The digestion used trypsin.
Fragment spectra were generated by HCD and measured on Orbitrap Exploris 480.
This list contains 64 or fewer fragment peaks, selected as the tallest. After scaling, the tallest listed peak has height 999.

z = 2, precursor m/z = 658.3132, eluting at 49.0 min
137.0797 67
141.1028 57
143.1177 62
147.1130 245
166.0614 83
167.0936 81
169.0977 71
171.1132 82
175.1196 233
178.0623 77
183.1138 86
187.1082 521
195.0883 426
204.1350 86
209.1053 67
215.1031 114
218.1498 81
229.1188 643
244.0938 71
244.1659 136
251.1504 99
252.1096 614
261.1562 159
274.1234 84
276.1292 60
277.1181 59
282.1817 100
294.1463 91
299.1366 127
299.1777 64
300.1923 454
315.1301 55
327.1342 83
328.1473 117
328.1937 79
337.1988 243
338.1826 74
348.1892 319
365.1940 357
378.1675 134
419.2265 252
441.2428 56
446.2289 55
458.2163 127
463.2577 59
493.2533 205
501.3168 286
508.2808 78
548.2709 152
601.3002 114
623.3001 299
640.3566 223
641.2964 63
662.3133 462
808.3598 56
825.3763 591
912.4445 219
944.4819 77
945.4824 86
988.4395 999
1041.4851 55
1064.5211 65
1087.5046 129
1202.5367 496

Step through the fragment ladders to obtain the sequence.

Charge 2+ and m/z 658.3132 put the neutral mass of the precursor at 1314.612 Da.

y series | from C-terminus | start H2O + H+ (19.018):
y1 147.1130: +128.0952 = K
y2 204.1350: +57.0220 = G
y3 261.1562: +57.0212 = G
y4 348.1892: +87.0330 = S
y5 419.2265: +71.0373 = A
y6 548.2709: +129.0444 = E
y7 662.3133: +114.0424 = N
y8 825.3763: +163.0630 = Y
y9 988.4395: +163.0632 = Y
y10 1087.5046: +99.0651 = V
y11 1202.5367: +115.0321 = perhaps D
From the final y ion to the full peptide (MH+): 113.08 = L/I

What the steps support is L(115.0321 Da)VYYNEASGGK; they leave the rest open. Each L may be isoleucine.

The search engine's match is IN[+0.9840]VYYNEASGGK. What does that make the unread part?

N[+0.9840] weighs 115.027, for the gap of 115.0321.
Whole peptide: calculated 1314.609 Da, measured 1314.612.

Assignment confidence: 99%
What each peak is: y1 at 147.1130 | y2-NH3 at 187.1082 | y2 at 204.1350 | internal N[+0.9840]V at 215.1031 | b2 at 229.1188 | internal NE at 244.0938 | y3 at 261.1562 | a3 at 300.1923 | internal NEA at 315.1301 | internal YY at 327.1342 | y4 at 348.1892 | internal N[+0.9840]VY at 378.1675 | y5 at 419.2265 | y6 at 548.2709 | y7 at 662.3133 | y8 at 825.3763 | y9 at 988.4395 | y10 at 1087.5046 | y11 at 1202.5367